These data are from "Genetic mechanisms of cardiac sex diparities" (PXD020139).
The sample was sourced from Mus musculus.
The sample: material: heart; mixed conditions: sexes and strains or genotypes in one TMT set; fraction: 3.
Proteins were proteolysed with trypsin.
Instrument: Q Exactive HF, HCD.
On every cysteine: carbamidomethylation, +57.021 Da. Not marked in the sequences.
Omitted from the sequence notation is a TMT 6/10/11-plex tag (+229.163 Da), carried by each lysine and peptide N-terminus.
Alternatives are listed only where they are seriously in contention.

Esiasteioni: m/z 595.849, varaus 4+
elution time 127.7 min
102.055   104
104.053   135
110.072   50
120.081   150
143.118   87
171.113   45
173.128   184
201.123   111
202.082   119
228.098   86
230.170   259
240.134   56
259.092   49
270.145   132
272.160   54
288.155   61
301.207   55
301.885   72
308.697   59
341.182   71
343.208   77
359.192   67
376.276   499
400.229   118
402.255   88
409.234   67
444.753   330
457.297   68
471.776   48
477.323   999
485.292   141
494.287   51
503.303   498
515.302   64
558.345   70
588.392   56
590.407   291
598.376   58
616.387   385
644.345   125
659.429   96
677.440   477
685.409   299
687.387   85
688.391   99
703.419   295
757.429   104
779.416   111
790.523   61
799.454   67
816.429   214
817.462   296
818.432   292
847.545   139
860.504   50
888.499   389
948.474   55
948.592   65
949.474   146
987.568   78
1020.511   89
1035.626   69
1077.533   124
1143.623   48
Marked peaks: y1 376.276 | y2 477.323 | y3 590.407 | y4 677.440 | y5 790.523 | y6 847.545 | y7 948.592 | y8 1035.626 | b1 301.207 | b2 402.255 | b3 503.303 | b4 616.387 | b5 703.419 | b6 817.462 | b7 888.499 | b8 987.568 | y4-H2O 659.429 | b3-H2O 485.292 | b4-H2O 598.376 | b5-H2O 685.409 | b6-H2O 799.454 | b10-H2O 1143.623 | a4 588.392 | a7 860.504 | internal AV-CO 143.118 | internal AV 171.113 | internal LS-CO 173.128 | internal LS 201.123 | internal SN 202.082 | internal SSL-H2O 270.145 | internal SLA 272.160 | internal SSL 288.155 | internal SSLA 359.192 | cleaved tag 230.170
Possible sequences:
* ATTLSNAVSSLASTGLSLTK: near certain, 99%
Cleavages seen: 16 of 19; Source protein: Phosphatidylinositol-binding clathrin assembly protein (Picalm, Q7M6Y3); Protein's organism: Mus musculus; Observed mass: 2379.367 Da; Residues whose order the peaks leave open: S9-A12